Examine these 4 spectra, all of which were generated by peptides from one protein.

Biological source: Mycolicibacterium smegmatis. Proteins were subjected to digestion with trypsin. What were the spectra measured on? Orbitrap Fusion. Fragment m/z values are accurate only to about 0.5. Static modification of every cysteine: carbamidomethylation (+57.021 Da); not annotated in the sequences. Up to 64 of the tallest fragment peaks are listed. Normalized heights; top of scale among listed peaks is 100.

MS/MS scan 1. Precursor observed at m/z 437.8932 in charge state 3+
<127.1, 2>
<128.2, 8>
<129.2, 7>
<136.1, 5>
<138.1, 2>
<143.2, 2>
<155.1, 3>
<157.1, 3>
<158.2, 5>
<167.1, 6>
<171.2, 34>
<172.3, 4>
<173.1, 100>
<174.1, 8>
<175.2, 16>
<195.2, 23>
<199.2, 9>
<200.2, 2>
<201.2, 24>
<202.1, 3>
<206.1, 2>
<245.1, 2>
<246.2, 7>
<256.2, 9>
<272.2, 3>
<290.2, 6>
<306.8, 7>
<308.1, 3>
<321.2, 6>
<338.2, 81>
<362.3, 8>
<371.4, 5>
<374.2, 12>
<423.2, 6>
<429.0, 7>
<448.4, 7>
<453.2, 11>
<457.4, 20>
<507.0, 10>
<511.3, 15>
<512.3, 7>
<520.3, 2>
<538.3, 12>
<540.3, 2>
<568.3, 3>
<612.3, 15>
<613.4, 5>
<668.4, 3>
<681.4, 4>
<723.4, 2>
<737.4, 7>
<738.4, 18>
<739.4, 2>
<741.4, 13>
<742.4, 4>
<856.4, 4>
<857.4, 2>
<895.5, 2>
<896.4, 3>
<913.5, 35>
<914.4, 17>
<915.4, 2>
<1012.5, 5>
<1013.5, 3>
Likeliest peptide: TVVVGDETHQAR (firm, 99%)
Assigned peaks:
157.1: y1-H2O
158.2: y1-NH3
173.1: a2
175.2: y1
201.2: b2
246.2: y2
256.2: y4^2
272.2: a3
306.8: y5^2
338.2: y9^3
374.2: y3
429.0: y7^2
457.4: y8^2
507.0: y9^2
511.3: y4
512.3: y4 M+1
612.3: y5
613.4: y5 M+1
723.4: y6-H2O
741.4: y6
742.4: y6 M+1
856.4: y7
857.4: y7 M+1
896.4: y8-NH3
913.5: y8
914.4: y8 M+1
1012.5: y9
1013.5: y9 M+1

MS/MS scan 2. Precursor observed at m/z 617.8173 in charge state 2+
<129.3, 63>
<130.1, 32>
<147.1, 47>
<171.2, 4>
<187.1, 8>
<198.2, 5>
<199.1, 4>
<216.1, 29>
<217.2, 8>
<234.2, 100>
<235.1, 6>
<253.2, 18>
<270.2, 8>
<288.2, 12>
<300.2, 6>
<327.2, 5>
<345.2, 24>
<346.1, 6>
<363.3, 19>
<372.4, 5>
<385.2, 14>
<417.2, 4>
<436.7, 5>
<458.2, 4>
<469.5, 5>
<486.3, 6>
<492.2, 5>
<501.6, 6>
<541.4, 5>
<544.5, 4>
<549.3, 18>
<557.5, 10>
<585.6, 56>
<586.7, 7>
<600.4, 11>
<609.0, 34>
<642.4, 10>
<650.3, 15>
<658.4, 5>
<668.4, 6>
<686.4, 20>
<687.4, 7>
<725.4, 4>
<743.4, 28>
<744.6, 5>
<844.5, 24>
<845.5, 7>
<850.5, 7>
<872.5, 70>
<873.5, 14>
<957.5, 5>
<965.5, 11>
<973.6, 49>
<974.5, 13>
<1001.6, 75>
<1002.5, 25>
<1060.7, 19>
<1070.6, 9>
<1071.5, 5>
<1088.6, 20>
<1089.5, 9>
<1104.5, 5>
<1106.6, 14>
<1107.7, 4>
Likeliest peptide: LRDTVTGEESK (firm, 99%)
Assigned peaks:
129.3: y1-H2O
147.1: y1
216.1: y2-H2O
234.2: y2
253.2: b2-NH3
270.2: b2
345.2: y3-H2O
363.3: y3
385.2: b3
436.7: b8^2
486.3: b4
492.2: y4
549.3: y5
585.6: b5
586.7: b5 M+1
609.0: parent-H2O^2
650.3: y6
658.4: a6
668.4: b6-H2O
686.4: b6
687.4: b6 M+1
725.4: b7-H2O
743.4: b7
744.6: b7 M+1
844.5: a8
850.5: y8
872.5: b8
873.5: b8 M+1
965.5: y9
973.6: a9
1001.6: b9
1002.5: b9 M+1
1070.6: b10-H2O
1088.6: b10
1089.5: b10 M+1
1104.5: y10-NH3

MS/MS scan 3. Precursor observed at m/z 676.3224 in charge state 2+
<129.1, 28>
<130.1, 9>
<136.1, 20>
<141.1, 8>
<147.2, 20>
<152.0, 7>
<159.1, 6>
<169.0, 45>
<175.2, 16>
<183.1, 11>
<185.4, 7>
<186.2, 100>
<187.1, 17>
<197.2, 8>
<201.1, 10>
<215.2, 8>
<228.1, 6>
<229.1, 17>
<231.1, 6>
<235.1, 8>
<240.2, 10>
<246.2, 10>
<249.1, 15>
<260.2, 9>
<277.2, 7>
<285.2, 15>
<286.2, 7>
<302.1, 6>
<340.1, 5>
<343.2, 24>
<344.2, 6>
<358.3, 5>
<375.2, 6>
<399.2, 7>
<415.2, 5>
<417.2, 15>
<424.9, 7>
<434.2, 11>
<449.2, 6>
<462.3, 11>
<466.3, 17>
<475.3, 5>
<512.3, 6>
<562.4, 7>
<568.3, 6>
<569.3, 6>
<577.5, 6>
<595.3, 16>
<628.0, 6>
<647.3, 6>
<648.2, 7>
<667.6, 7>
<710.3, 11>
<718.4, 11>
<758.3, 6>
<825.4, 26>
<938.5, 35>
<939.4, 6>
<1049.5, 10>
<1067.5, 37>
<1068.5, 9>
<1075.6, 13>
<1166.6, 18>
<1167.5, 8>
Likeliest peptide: GQVELDDEGYVK (firm, 99%)
Assigned peaks:
129.1: y1-H2O
136.1: Y immonium
147.2: y1
169.0: b2-NH3
186.2: b2
229.1: y2-NH3
246.2: y2
285.2: b3
449.2: y4-NH3
466.3: y4
595.3: y5
710.3: y6
825.4: y7
938.5: y8
939.4: y8 M+1
1049.5: y9-H2O
1067.5: y9
1068.5: y9 M+1
1166.6: y10
1167.5: y10 M+1

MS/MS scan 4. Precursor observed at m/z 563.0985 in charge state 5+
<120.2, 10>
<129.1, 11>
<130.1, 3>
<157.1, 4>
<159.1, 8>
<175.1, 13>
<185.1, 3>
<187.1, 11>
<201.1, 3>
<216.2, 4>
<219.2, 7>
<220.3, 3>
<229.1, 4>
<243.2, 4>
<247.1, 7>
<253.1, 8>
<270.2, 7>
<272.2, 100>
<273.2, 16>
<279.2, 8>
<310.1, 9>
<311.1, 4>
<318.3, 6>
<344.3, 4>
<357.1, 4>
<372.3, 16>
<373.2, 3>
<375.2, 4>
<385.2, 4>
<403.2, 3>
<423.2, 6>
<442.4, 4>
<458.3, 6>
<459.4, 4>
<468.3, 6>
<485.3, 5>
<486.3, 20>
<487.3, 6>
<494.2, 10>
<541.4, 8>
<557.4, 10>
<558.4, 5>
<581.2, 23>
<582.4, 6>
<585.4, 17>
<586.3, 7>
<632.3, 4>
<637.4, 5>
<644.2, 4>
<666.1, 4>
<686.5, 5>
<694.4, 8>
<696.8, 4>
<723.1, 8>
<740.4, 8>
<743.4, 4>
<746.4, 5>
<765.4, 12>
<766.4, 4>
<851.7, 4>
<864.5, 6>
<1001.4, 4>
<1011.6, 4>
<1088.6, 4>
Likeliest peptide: LRDTVTGEESKLDVTGVFVAIGHDPR (firm, 99%)
Assigned peaks:
120.2: F immonium
157.1: y1-H2O
175.1: y1
270.2: b2
272.2: y2
372.3: b7^2
385.2: b3
468.3: b4-H2O
486.3: b4
487.3: b4 M+1
557.4: a5
581.2: y5
582.4: y5 M+1
585.4: b5
586.3: b5 M+1
686.5: b6
694.4: y6
723.1: b13^2
743.4: b7
765.4: y7
766.4: y7 M+1
864.5: y8
1001.4: b9
1011.6: y9
1088.6: b10

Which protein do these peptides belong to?
Thioredoxin reductase (trxB, I7FW12).

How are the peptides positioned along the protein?
TVVVGDETHQAR (97-108), LRDTVTGEESK (220-230), LRDTVTGEESKLDVTGVFVAIGHDPR (220-245), GQVELDDEGYVK (251-262).

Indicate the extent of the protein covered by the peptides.
16%, that is 50 of 311 residues.